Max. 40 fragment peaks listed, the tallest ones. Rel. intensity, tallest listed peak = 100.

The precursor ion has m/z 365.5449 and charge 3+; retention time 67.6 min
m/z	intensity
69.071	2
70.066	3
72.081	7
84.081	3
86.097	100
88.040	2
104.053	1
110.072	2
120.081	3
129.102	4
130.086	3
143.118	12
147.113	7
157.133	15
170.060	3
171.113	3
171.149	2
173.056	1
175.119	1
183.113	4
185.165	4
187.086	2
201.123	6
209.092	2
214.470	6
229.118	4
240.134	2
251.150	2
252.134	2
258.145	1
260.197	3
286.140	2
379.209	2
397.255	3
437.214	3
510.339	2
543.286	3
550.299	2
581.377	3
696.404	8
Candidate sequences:
1. LDGIDALHIK: 99%
Mods: none
Elemental formula: C49H83N13O15
Theoretical neutral mass: 1093.6132 Da
Error: -0.3 ppm
Explained intensity: 73%
Bond coverage: 8 of 9
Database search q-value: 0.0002
From protein: Glutamate decarboxylase (CNAG_05260, J9VJW5)
Taxon: Cryptococcus neoformans
Precursor neutral mass: 1093.613 Da
Peak identities:
mz,ion
84.081,imm(K-NH3)
86.097,imm(L/I)
88.040,imm(D)
110.072,imm(H)
129.102,y1-H2O
130.086,y1-NH3
143.118,int. GI-CO
147.113,y1
171.113,int. GI
173.056,int. DG
201.123,a2
229.118,b2
251.150,int. LH
258.145,a3
260.197,y2
286.140,b3
397.255,y3
437.214,int. DALH
510.339,y4
581.377,y5
696.404,y6

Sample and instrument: Origin (species): Cryptococcus neoformans VNI. Sample conditions: strain: clinical isolate 2807 (VNI); material: cytoplasmic protein extract of yeast cells; medium: minimal medium. Peptides were generated by digestion with trypsin. The experiment used Q Exactive HF as its mass spectrometer.